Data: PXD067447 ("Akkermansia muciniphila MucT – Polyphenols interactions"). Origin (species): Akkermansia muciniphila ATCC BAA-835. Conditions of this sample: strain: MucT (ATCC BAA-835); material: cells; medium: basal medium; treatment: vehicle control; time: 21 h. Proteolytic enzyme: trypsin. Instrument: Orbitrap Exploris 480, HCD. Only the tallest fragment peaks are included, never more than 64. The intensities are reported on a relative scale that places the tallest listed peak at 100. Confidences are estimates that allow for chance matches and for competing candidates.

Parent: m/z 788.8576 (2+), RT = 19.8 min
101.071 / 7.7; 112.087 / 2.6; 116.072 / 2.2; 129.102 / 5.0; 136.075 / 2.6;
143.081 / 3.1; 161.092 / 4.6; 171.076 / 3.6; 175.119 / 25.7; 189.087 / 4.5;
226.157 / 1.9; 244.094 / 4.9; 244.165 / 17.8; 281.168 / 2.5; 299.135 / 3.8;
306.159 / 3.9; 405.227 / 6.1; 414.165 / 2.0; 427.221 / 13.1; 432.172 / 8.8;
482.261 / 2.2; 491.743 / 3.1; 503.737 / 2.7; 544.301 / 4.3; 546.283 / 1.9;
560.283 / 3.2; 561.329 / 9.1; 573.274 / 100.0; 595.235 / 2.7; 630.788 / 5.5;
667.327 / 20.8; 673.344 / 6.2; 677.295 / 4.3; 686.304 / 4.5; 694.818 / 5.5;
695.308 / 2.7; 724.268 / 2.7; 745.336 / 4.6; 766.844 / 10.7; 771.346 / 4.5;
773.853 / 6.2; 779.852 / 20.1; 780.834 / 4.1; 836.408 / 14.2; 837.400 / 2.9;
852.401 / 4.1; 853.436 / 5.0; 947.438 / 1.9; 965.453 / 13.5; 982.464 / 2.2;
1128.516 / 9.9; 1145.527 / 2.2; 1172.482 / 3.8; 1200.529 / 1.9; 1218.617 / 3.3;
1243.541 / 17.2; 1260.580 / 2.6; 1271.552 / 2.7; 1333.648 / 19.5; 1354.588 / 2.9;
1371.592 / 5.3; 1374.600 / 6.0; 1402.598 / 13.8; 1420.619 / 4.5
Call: STQDYEYERVMR
ID confidence: very high
Other contenders: n/a
Elemental formula: C66H101N19O24S | Calculated mass: 1575.6988 Da | Error: +1.2 ppm | Share of listed intensity explained: 71%
Fragment matches: {"y1": 175.119, "y2": 306.159, "y3": 405.227, "y4": 561.329, "y6": 853.436, "y6++": 427.221, "y7++": 491.743, "y8++": 573.274, "y9": 1260.580, "y9++": 630.788, "y10++": 694.818, "y11++": 745.336, "b2": 189.087, "b4": 432.172, "b5": 595.235, "b9": 1172.482, "b10": 1271.552, "b11": 1402.598, "y4-NH3": 544.301, "y5-NH3": 673.344, "y6-NH3": 836.408, "y7-NH3": 965.453, "y8-NH3": 1128.516, "y9-NH3": 1243.541, "y10-NH3": 1371.592, "y10-NH3++": 686.304, "b2-H2O": 171.076, "b3-H2O": 299.135, "b4-H2O": 414.165, "a2": 161.092, "a11": 1374.600, "prec-H2O++": 779.852, "int QD": 244.094, "immonium Q": 101.071, "immonium R-NH3": 112.087, "immonium Y": 136.075}